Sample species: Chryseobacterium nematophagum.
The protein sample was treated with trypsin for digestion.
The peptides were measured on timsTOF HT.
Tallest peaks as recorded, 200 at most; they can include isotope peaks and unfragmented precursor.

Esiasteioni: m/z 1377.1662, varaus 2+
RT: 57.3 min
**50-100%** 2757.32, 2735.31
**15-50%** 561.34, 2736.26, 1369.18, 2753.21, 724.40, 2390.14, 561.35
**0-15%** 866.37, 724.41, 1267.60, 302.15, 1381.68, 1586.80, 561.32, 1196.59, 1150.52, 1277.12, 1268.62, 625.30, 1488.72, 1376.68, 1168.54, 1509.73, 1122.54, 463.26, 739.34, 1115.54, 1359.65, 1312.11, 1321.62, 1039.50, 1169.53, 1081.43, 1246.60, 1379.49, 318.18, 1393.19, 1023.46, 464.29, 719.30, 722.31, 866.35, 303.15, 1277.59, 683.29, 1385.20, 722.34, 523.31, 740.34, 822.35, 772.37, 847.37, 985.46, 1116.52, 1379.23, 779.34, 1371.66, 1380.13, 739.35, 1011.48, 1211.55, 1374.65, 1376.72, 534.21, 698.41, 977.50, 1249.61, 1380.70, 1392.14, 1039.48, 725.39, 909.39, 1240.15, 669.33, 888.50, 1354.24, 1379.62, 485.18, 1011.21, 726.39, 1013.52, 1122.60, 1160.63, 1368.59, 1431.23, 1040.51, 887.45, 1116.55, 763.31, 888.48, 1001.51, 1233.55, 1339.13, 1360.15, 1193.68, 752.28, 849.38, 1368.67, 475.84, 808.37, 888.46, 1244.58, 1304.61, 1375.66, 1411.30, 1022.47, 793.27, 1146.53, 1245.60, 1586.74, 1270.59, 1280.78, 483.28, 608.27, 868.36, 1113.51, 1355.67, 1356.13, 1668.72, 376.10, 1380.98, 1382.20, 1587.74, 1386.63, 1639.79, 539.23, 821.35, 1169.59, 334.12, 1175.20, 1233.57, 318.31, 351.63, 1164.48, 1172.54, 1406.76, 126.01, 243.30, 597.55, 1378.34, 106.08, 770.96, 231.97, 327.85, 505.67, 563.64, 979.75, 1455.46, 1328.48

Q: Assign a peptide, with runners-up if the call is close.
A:
#1 LSYFNNGSGVEVLEENNYYPFGLK 99%

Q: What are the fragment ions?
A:
318.18	internal FGL
464.29	y4
561.34	y5
608.27	b5-NH3
625.30	b5
722.31	b6-NH3
724.40	y6
739.34	b6
740.34	b6 M+1
779.34	b7-NH3
866.37	b8-NH3
887.45	y7
888.46	y7 M+1
1001.51	y8
1022.47	b10-NH3
1039.48	b10
1113.51	y20-NH3++
1115.54	y9
1116.55	y9 M+1
1150.52	b11-H2O
1168.54	b11
1244.58	y10
1267.60	b12
1277.12	y22++
1312.11	y23-NH3++
1368.67	parent-NH3++
1380.70	b13
1509.73	b14
2390.14	y21

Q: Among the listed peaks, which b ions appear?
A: b5, b6, b10, b11, b12, b13 and b14.

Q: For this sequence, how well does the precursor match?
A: Against the calculated m/z of 1377.1583, the error is +5.7 ppm.